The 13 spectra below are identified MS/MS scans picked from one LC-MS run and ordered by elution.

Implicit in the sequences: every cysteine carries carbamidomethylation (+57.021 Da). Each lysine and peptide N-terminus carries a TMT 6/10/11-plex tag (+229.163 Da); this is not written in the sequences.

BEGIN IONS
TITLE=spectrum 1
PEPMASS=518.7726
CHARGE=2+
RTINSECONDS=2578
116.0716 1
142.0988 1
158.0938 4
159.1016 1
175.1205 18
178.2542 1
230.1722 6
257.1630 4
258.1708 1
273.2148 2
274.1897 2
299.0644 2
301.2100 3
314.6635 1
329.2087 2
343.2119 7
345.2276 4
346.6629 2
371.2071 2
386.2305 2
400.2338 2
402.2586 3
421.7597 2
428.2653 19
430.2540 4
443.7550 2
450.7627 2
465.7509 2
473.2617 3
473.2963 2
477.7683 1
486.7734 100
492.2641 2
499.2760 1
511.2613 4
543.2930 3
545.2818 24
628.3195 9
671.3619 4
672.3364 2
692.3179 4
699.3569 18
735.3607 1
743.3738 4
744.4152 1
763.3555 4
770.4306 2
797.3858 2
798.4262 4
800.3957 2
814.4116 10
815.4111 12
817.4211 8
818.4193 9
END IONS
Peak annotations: 175.12 (y1 +R); 274.19 (y2 +V); 345.23 (y3 +A); 492.26 (y4 +M(+15.99)); 301.21 (b1 +A); 430.25 (b2 +E); 545.28 (b3 +D); 692.32 (b4 +M(+15.99)); 763.36 (b5 +A); 158.09 (y1-17); 257.16 (y2-17); 428.27 (y4-64); 543.29 (y5-64); 672.34 (y6-64); 628.32 (b4-64); 699.36 (b5-64); 798.43 (b6-64); 273.21 (a1); 402.26 (a2); 735.36 (a5); 486.77 (precursor-64^2+); 230.17 (whole tag)
Candidates, best first:
1) AEDM(+15.99)AVR, probability 99%
PTMs: oxidation on M4; Calculated monoisotopic mass: 1035.5222 Da; Bonds covered: 6 of 6; Protein: Lipid II isoglutaminyl synthase (glutamine-hydrolyzing) subunit MurT (murT, B8G283); Location: 399-405

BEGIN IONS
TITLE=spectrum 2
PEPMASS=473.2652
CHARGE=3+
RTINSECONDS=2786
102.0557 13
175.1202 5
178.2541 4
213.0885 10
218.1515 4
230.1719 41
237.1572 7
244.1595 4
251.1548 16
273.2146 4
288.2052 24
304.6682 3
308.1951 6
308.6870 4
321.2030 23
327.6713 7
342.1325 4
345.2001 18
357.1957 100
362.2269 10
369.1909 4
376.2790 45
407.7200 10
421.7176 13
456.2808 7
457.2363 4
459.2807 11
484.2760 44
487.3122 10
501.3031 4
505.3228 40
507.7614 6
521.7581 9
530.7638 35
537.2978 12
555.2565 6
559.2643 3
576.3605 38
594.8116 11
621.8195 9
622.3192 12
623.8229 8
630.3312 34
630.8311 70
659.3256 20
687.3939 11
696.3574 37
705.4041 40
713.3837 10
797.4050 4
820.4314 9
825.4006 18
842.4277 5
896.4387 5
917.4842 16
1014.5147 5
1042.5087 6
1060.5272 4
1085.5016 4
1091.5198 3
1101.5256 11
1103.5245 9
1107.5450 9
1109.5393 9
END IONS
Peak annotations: 376.28 (y1 +K); 505.32 (y2 +E); 576.36 (y3 +A); 705.40 (y4 +E); 820.43 (y5 +D); 917.48 (y6 +P); 537.30 (y7^2+ +R); 345.20 (b1 +D); 501.30 (b2 +R); 251.15 (b2^2+); 713.38 (b4 +PD); 357.20 (b4^2+); 842.43 (b5 +E); 421.72 (b5^2+); 457.24 (b6^2+ +A); 1042.51 (b7 +E); 521.76 (b7^2+); 487.31 (y2-18); 244.16 (y2-18^2+); 687.39 (y4-18); 484.28 (b2-17); 696.36 (b4-17); 825.40 (b5-17); 896.44 (b6-17); 1014.51 (a7); 213.09 (int. PD); 342.13 (int. PDE); 369.19 (int. RPD); 102.06 (immonium E); 230.17 (whole tag)
Candidates, best first:
1) DRPDEAEK, probability 99%
PTMs: only the fixed ones; Calculated monoisotopic mass: 1416.7615 Da; Bonds covered: 7 of 7; Protein: Tetratricopeptide repeat protein (Dhaf_3013, B8FYW3); Location: 120-127

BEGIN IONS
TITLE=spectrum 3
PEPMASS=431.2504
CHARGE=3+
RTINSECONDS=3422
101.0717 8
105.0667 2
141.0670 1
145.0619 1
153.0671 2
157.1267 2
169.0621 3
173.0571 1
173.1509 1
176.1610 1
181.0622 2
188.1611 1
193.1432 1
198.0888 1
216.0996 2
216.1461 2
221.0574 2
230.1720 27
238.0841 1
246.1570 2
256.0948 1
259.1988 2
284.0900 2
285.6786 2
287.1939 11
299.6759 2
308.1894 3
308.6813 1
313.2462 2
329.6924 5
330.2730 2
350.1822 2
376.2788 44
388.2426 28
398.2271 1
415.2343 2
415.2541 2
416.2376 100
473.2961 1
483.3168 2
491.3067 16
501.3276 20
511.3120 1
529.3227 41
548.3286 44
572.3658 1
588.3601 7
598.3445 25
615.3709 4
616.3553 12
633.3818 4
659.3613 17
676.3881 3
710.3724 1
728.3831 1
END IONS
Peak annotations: 376.28 (y1 +K); 491.31 (y2 +D); 246.16 (y2^2+); 548.33 (y3 +G); 676.39 (y4 +Q); 287.19 (b1 +G); 416.24 (b2 +E); 529.32 (b3 +L); 616.36 (b4 +S); 473.30 (y2-18); 659.36 (y4-17); 329.69 (y4-18^2+); 398.23 (b2-18); 511.31 (b3-18); 598.34 (b4-18); 259.20 (a1); 388.24 (a2); 501.33 (a3); 588.36 (a4); 145.06 (int. GD-28); 173.06 (int. GD); 198.09 (int. SQ-18); 216.10 (int. SQ); 101.07 (immonium Q); 230.17 (whole tag)
Candidates, best first:
1) GELSQGDK, probability 99%
PTMs: only the fixed ones; Calculated monoisotopic mass: 1290.7185 Da; Bonds covered: 7 of 7; Protein: GntR domain protein (Dhaf_4519, B8FWM2); Location: 26-33

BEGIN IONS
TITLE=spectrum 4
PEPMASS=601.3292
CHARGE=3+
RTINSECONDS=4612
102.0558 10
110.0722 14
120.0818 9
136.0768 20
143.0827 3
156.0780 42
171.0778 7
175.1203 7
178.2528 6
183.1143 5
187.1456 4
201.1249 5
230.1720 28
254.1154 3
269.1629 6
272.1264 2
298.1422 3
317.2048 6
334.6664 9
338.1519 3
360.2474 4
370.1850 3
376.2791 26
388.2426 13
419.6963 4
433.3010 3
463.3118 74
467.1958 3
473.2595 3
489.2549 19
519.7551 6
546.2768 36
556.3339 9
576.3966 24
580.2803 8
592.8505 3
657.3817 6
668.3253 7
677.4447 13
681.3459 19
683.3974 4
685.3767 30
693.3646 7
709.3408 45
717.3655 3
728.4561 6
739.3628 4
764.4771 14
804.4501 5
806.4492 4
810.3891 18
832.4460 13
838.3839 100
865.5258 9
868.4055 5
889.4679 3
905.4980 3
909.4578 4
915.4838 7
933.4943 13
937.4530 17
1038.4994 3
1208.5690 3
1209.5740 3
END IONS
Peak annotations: 376.28 (y1 +K); 463.31 (y2 +S); 576.40 (y3 +L); 677.44 (y4 +T); 764.48 (y5 +S); 865.53 (y6 +T); 489.25 (b3 +GSD); 546.28 (b4 +G); 709.34 (b5 +Y); 838.38 (b6 +E); 937.45 (b7 +V); 1038.50 (b8 +T); 1208.57 (b10-18); 681.35 (a5); 810.39 (a6); 909.46 (a7); 183.11 (int. VT-18); 201.12 (int. VT); 102.06 (immonium E); 136.08 (immonium Y); 230.17 (whole tag); 1209.57 (b10-18 iso1)
Candidates, best first:
1) GSDGYEVTSTLSK, probability 98%
PTMs: only the fixed ones; Calculated monoisotopic mass: 1800.9511 Da; Bonds covered: 10 of 12; Protein: GerMN domain-containing protein (Dhaf_0896, B8FY72); Location: 199-211

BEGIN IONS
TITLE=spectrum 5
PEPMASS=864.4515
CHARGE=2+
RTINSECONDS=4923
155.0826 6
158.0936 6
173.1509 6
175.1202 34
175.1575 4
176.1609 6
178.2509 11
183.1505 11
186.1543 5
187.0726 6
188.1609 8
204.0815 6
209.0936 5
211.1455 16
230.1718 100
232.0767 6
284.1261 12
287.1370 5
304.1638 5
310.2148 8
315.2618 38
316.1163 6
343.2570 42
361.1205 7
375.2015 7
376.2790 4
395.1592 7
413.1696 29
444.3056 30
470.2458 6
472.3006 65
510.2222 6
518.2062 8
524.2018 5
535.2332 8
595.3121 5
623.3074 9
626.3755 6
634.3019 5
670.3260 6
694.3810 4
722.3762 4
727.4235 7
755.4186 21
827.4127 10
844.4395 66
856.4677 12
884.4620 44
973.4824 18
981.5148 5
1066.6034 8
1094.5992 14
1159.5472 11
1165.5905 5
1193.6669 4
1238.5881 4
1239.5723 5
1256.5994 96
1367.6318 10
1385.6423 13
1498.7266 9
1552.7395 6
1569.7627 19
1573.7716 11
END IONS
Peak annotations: 175.12 (y1 +R); 304.16 (y2 +E); 375.20 (y3 +A); 535.23 (y4 +C); 634.30 (y5 +V); 844.44 (y7 +PL); 973.48 (y8 +E); 1159.55 (y10 +GE); 1256.60 (y11 +P); 1385.64 (y12 +E); 343.26 (b1 +L); 472.30 (b2 +E); 626.38 (b4 +PG); 755.42 (b5 +E); 884.46 (b6 +E); 981.51 (b7 +P); 1094.60 (b8 +L); 1193.67 (b9 +V); 158.09 (y1-17); 287.14 (y2-17); 518.21 (y4-17); 827.41 (y7-17); 1238.59 (y11-18); 1239.57 (y11-17); 1367.63 (y12-18); 315.26 (a1); 444.31 (a2); 727.42 (a5); 856.47 (a6); 1066.60 (a8); 155.08 (int. PG); 183.15 (int. PL-28); 187.07 (int. GE); 204.08 (int. CA-28); 211.15 (int. PL); 232.08 (int. CA); 284.13 (int. EPG); 310.21 (int. PLV); 316.12 (int. GEE); 361.12 (int. CAE); 413.17 (int. EPGE); 470.25 (int. PLVC); 510.22 (int. PGEEP); 623.31 (int. PGEEPL); 670.33 (int. PLVCAE); 230.17 (whole tag)
Candidates, best first:
1) LEPGEEPLVCAER, probability 99%
PTMs: only the fixed ones; Calculated monoisotopic mass: 1726.8763 Da; Bonds covered: 12 of 12; Protein: NUDIX hydrolase (Dhaf_3464, B8FQ21); Location: 92-104

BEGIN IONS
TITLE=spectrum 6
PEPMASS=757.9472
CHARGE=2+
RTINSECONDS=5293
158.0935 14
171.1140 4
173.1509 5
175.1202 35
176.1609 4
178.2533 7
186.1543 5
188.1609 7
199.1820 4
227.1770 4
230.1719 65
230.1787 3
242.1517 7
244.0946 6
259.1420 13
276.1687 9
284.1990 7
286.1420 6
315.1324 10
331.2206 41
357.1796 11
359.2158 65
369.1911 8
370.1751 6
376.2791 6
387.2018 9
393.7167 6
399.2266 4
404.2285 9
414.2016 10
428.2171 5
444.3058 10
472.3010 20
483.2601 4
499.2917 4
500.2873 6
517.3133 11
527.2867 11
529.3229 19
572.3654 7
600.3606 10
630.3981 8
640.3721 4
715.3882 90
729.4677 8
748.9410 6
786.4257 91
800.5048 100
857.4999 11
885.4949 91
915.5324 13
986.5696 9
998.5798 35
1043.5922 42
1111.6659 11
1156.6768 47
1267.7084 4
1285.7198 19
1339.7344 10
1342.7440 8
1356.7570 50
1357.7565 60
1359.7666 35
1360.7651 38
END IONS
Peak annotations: 175.12 (y1 +R); 276.17 (y2 +T); 404.23 (y3 +Q); 517.31 (y4 +L); 630.40 (y5 +I); 729.47 (y6 +V); 800.50 (y7 +A); 915.53 (y8 +D); 986.57 (y9 +A); 1043.59 (y10 +G); 1156.68 (y11 +L); 359.22 (b1 +E); 472.30 (b2 +L); 529.32 (b3 +G); 600.36 (b4 +A); 715.39 (b5 +D); 786.43 (b6 +A); 885.49 (b7 +V); 998.58 (b8 +I); 1111.67 (b9 +L); 158.09 (y1-17); 259.14 (y2-17); 387.20 (y3-17); 500.29 (y4-17); 331.22 (a1); 444.31 (a2); 572.37 (a4); 857.50 (a7); 748.94 (precursor-18^2+); 171.11 (int. LG); 199.18 (int. IL-28); 227.18 (int. IL); 242.15 (int. LQ); 244.09 (int. GAD); 284.20 (int. AVI); 286.14 (int. DAV); 315.13 (int. GADA); 357.18 (int. LGAD); 399.23 (int. DAVI); 230.17 (whole tag)
Candidates, best first:
1) ELGADAVILQTR, probability 99%
PTMs: only the fixed ones; Calculated monoisotopic mass: 1513.8667 Da; Bonds covered: 11 of 11; Protein: Flagellar biosynthesis protein FlhF (Dhaf_4133, B8FTQ0); Location: 21-32

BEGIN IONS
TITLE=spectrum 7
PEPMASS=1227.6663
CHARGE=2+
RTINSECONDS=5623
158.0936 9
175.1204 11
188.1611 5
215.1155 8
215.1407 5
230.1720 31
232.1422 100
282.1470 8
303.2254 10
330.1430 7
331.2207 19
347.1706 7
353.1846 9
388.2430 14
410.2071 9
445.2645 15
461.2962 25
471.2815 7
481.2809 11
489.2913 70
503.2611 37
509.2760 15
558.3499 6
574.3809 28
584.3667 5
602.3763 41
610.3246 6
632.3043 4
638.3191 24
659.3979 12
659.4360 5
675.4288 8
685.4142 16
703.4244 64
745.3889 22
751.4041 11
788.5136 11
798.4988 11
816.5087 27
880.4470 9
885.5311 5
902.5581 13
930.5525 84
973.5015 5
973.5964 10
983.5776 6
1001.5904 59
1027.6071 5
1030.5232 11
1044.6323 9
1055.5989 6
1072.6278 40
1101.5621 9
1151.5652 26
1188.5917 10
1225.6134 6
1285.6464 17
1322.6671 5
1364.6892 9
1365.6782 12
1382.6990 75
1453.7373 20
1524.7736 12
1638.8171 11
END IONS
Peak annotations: 175.12 (y1 +R); 232.14 (y2 +G); 347.17 (y3 +D); 503.26 (y5 +GV); 632.30 (y6 +E); 745.39 (y7 +I); 973.50 (y9 +VE); 1030.52 (y10 +G); 1101.56 (y11 +A); 1188.59 (y12 +S); 1285.65 (y13 +P); 1382.70 (y14 +P); 1453.74 (y15 +A); 1524.77 (y16 +A); 1638.82 (y17 +N); 331.22 (b1 +T); 388.24 (b2 +G); 489.29 (b3 +T); 602.38 (b4 +I); 703.42 (b5 +T); 816.51 (b6 +L); 930.55 (b7 +N); 1001.59 (b8 +A); 1072.63 (b9 +A); 158.09 (y1-17); 215.12 (y2-17); 330.14 (y3-17); 1364.69 (y14-18); 1365.68 (y14-17); 471.28 (b3-18); 584.37 (b4-18); 685.41 (b5-18); 798.50 (b6-18); 983.58 (b8-18); 1055.60 (b9-17); 303.23 (a1); 461.30 (a3); 574.38 (a4); 675.43 (a5); 788.51 (a6); 902.56 (a7); 973.60 (a8); 1044.63 (a9); 215.14 (int. TI); 282.15 (int. PPS); 353.18 (int. APPS); 410.21 (int. PPSAG); 509.28 (int. PPSAGV); 230.17 (whole tag)
Candidates, best first:
1) TGTITLNAAPPSAGVEIEGVDGR, probability 99%
PTMs: only the fixed ones; Calculated monoisotopic mass: 2453.2965 Da; Bonds covered: 20 of 22; Protein: Flagellar hook protein FlgE (Dhaf_4124, B8FTP1); Location: 280-302

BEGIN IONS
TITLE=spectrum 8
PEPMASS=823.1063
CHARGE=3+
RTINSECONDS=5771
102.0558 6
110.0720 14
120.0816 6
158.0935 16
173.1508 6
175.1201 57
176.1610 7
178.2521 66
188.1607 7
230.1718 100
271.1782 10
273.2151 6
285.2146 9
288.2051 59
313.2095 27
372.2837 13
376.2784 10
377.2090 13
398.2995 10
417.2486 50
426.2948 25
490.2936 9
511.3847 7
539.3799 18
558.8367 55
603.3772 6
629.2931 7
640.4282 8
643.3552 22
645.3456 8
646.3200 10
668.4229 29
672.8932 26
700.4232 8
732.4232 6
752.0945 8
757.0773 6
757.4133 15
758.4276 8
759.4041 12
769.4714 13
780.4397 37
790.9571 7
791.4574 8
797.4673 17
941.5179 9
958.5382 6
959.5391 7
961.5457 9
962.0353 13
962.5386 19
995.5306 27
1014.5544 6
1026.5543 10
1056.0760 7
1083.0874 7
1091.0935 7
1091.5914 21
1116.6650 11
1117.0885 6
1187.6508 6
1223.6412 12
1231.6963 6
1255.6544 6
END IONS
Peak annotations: 175.12 (y1 +R); 288.21 (y2 +L); 417.25 (y3 +E); 646.32 (y5 +ND); 759.40 (y6 +L); 1116.67 (y7 +K); 558.84 (y7^2+); 1231.70 (y8 +D); 672.89 (y9^2+ +L); 377.21 (b1 +M(+15.99)); 490.29 (b2 +L); 603.38 (b3 +L); 732.42 (b4 +E); 158.09 (y1-17); 271.18 (y2-17); 629.29 (y5-17); 426.29 (b2-64); 539.38 (b3-64); 668.42 (b4-64); 797.47 (b5-64); 700.42 (int. DKLN); 102.06 (immonium E); 230.17 (whole tag)
Candidates, best first:
1) M(+15.99)LLEEM(+15.99)DLDKLNDELR, probability 99%
PTMs: oxidation on M1 and oxidation on M6; Calculated monoisotopic mass: 2466.2752 Da; Bonds covered: 12 of 15; Protein: DNA-directed RNA polymerase subunit beta' (rpoC, Q250N9); Location: 183-198

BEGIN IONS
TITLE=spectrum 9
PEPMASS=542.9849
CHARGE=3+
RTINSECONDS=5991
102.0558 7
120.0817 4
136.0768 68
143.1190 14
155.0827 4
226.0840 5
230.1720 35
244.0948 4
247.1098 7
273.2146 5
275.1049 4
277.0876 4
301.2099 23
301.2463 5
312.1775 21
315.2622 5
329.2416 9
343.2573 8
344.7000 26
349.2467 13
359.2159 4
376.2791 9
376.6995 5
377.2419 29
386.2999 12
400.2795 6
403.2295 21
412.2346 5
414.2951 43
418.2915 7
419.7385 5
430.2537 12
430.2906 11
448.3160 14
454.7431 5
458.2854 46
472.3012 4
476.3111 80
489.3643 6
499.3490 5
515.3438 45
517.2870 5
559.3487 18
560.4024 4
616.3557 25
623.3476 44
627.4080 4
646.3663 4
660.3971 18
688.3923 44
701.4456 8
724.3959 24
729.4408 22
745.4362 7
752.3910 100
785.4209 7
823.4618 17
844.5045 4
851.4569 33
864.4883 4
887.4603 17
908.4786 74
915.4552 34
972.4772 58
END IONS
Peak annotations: 785.42 (y7); 517.29 (b3 +GET); 616.36 (b4 +V); 729.44 (b5 +L); 102.06 (immonium E); 230.17 (whole tag)
Candidates, best first:
1) GETVLLPDEVLGR, probability 90%
PTMs: only the fixed ones; Calculated monoisotopic mass: 1625.9191 Da; Bonds covered: 4 of 12; Protein: Transcriptional regulator, Crp/Fnr family (Dhaf_0687, B8FVW5); Location: 35-47

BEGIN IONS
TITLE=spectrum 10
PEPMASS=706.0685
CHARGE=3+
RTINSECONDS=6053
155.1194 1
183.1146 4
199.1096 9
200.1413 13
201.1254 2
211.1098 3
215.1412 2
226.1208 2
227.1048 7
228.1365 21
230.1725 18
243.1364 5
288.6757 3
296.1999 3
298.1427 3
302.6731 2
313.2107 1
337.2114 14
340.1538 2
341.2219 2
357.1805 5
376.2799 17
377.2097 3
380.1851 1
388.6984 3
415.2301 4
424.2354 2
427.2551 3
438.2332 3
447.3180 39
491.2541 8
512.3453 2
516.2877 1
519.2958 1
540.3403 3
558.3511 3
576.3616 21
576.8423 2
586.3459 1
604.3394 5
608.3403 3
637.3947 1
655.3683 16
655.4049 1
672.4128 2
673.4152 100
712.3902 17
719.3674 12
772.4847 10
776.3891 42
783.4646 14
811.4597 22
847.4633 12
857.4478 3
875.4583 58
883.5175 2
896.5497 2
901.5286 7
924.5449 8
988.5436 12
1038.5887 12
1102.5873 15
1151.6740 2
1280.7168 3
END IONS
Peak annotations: 376.28 (y1 +K); 447.32 (y2 +A); 576.36 (y3 +E); 673.42 (y4 +P); 337.21 (y4^2+); 772.48 (y5 +V); 901.53 (y6 +E); 377.21 (b1 +M(+15.99)); 491.25 (b2 +N); 604.34 (b3 +L); 719.37 (b4 +D); 776.39 (b5 +G); 875.46 (b6 +V); 988.54 (b7 +I); 1102.59 (b8 +N); 558.35 (y3-18); 655.40 (y4-18); 883.52 (y6-18); 427.26 (b2-64); 540.34 (b3-64); 655.37 (b4-64); 712.39 (b5-64); 811.46 (b6-64); 857.45 (b6-18); 924.54 (b7-64); 1038.59 (b8-64); 1151.67 (b9-64); 1280.72 (b10-64); 847.46 (a6); 199.11 (int. PE-28); 200.14 (int. NL-28); 215.14 (int. IE-28); 227.10 (int. PE); 228.14 (int. NL); 243.14 (int. IE); 298.14 (int. PEA); 341.22 (int. INI); 357.18 (int. NIE); 230.17 (whole tag)
Candidates, best first:
1) M(+15.99)NLDGVINIEVPEAK, probability 99%
PTMs: oxidation on M1; Calculated monoisotopic mass: 2115.1651 Da; Bonds covered: 14 of 14; Protein: Adenylate kinase (adk, B8G1Y7); Location: 105-119

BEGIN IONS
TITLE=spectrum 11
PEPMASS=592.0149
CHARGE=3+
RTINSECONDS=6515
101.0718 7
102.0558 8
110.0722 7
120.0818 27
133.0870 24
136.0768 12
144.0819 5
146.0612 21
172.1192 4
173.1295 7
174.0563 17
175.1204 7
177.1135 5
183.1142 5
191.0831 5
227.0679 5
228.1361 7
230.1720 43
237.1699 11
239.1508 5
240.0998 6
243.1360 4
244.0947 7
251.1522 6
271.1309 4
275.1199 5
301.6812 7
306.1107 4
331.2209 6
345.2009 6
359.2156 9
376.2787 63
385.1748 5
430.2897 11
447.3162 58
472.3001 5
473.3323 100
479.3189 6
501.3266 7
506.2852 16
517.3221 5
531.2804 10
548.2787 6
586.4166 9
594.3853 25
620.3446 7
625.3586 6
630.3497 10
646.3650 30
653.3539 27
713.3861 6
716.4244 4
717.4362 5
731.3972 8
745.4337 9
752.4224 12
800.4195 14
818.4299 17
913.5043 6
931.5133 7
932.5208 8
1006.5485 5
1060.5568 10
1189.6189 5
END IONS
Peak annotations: 376.28 (y1 +K); 473.33 (y2 +P); 237.17 (y2^2+); 586.42 (y3 +L); 345.20 (b1 +D); 531.28 (b2 +W); 630.35 (b3 +V); 731.40 (b4 +T); 818.43 (b5 +S); 931.51 (b6 +L); 1060.56 (b7 +E); 713.39 (b4-18); 800.42 (b5-18); 913.50 (b6-18); 101.07 (immonium Q); 102.06 (immonium E); 230.17 (whole tag); 932.52 (b6 iso1)
Candidates, best first:
1) DWVTSLEQLPK, probability 99%
PTMs: only the fixed ones; Calculated monoisotopic mass: 1773.0078 Da; Bonds covered: 10 of 10; Protein: DUF1836 domain-containing protein (Dhaf_2901, B8FYK1); Location: 129-139

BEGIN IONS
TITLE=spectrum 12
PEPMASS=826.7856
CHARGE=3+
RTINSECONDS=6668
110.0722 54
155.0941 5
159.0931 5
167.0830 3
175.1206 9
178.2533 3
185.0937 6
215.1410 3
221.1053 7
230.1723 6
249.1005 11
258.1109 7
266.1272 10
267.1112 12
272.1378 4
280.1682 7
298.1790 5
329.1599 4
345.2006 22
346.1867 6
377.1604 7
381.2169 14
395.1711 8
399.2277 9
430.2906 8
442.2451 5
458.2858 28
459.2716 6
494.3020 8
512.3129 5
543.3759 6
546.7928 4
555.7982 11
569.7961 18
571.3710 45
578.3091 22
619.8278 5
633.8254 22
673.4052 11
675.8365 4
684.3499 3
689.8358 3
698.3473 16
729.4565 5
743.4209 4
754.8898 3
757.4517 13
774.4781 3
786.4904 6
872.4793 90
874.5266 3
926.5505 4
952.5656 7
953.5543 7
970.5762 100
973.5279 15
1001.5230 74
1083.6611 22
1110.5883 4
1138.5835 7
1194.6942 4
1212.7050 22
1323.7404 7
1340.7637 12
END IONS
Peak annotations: 175.12 (y1 +R); 346.19 (y3 +GN); 459.27 (y4 +L); 673.41 (y6 +TI); 786.49 (y7 +I); 970.58 (y9 +PS); 1083.66 (y10 +L); 1212.71 (y11 +E); 1340.76 (y12 +Q); 345.20 (b1 +D); 458.29 (b2 +L); 571.37 (b3 +L); 757.45 (b4 +W); 872.48 (b5 +D); 1001.52 (b6 +E); 1138.58 (b7 +H); 569.80 (b7^2+); 633.83 (b8^2+ +Q); 698.35 (b9^2+ +E); 754.89 (b10^2+ +L); 272.14 (y2-17); 329.16 (y3-17); 442.25 (y4-17); 952.57 (y9-18); 953.55 (y9-17); 1194.69 (y11-18); 1323.74 (y12-17); 689.84 (b9-17^2+); 430.29 (a2); 543.38 (a3); 729.46 (a4); 973.53 (a6); 1110.59 (a7); 167.08 (int. PS-18); 185.09 (int. PS); 215.14 (int. IT); 249.10 (int. EH-18); 258.11 (int. QE); 266.13 (int. HQ); 267.11 (int. EH); 280.17 (int. LPS-18); 298.18 (int. LPS); 377.16 (int. EHQ-18); 395.17 (int. EHQ); 399.23 (int. PSIT); 512.31 (int. PSITI); 110.07 (immonium H); 159.09 (immonium W); 230.17 (whole tag)
Candidates, best first:
1) DLLWDEHQELPSITILGNR, probability 99%
PTMs: only the fixed ones; Calculated monoisotopic mass: 2477.3117 Da; Bonds covered: 15 of 18; Protein: Precorrin-8X methylmutase CbiC/CobH (Dhaf_1303, B8G241); Location: 172-190

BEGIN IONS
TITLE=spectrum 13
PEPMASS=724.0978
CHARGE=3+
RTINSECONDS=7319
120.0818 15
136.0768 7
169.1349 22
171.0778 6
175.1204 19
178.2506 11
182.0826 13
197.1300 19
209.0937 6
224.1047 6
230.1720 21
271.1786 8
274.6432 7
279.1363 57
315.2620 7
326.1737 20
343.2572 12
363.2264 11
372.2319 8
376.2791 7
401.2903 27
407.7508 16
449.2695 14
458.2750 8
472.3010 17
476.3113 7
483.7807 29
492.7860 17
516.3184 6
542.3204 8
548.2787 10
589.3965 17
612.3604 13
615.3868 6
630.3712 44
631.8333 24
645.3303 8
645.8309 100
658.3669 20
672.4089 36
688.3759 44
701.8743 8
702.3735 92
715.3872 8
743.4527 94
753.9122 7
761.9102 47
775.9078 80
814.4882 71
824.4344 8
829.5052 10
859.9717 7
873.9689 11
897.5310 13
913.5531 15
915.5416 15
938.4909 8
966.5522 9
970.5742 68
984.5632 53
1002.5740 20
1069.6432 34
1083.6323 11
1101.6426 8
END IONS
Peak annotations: 175.12 (y1 +R); 401.29 (y3 +IL); 516.32 (y4 +D); 615.39 (y5 +V); 672.41 (y6 +G); 913.55 (y9 +VAA); 970.57 (y10 +G); 1069.64 (y11 +V); 343.26 (b1 +L); 472.30 (b2 +E); 630.37 (b4 +GT); 743.45 (b5 +L); 814.49 (b6 +A); 915.54 (b7 +T); 1002.57 (b8 +S); 1101.64 (b9 +V); 271.18 (y2-17); 612.36 (b4-18); 897.53 (b7-18); 984.56 (b8-18); 1083.63 (b9-18); 315.26 (a1); 230.17 (whole tag)
Candidates, best first:
1) LEGTLATSVVGVAAGVDILR, probability 98%
PTMs: only the fixed ones; Calculated monoisotopic mass: 2169.2572 Da; Bonds covered: 15 of 19; Protein: Dihydropteroate synthase (Dhaf_0151, B8FZD6); Location: 359-378

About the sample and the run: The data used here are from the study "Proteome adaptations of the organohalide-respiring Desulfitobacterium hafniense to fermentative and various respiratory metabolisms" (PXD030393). The material is from Desulfitobacterium hafniense DCB-2. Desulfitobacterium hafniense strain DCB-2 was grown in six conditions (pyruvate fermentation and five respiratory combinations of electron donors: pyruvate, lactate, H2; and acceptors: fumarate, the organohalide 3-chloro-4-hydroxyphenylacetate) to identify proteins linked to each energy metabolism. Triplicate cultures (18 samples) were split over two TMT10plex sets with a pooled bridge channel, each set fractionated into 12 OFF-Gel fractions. The sample: strain: DCB-2; material: cells; extract: OFF-Gel peptide fraction; fraction: 01. Digestion was done with trypsin. Acquisition details: instrument Orbitrap Fusion Lumos, fragmentation HCD.